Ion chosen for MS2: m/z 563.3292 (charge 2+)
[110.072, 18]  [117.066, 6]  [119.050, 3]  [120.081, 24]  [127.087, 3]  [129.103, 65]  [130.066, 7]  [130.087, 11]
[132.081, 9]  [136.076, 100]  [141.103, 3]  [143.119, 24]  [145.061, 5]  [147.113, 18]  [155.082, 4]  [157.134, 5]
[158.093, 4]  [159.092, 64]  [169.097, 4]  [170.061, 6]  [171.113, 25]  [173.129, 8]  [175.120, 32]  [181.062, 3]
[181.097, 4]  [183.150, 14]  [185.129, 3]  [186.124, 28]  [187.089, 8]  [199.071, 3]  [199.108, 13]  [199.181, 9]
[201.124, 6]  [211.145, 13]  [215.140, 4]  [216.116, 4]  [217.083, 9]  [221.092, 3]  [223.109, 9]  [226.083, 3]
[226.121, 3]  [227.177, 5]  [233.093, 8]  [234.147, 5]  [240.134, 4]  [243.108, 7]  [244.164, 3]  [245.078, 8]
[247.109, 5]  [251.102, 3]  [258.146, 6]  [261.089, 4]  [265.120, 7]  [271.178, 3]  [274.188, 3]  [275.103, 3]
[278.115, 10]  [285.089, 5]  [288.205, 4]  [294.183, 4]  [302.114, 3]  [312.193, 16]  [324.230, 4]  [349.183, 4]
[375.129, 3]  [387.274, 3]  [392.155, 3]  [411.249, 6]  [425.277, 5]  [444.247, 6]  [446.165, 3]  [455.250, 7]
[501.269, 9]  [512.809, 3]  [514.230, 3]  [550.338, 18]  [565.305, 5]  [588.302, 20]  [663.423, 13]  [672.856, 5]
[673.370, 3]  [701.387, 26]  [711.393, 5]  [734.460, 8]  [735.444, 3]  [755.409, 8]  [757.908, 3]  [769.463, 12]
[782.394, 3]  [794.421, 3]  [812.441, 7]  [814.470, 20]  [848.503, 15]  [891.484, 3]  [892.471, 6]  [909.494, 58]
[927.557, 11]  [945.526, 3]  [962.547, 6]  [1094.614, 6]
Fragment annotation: y1 +K (147.11); y4 +PAE (444.25); y5 +G (501.27); y6 +S (588.30); y7 +I (701.39); y8 +I (814.47); y9 +L (927.56); y10(2+) +P (512.81); b2 +TP (199.11); b3 +L (312.19); b4 +I (425.28); y1-H2O (129.10); y1-NH3 (130.09); y2-H2O (258.15); b2-H2O (181.10); b3-H2O (294.18); a2 (171.11)
Candidate sequences:
- TPLIISGPAEK - 0.99
Error: -0.2 ppm | Measured neutral mass: 1124.644 Da

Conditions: The enzyme used for digestion was trypsin. Fragmentation: HCD.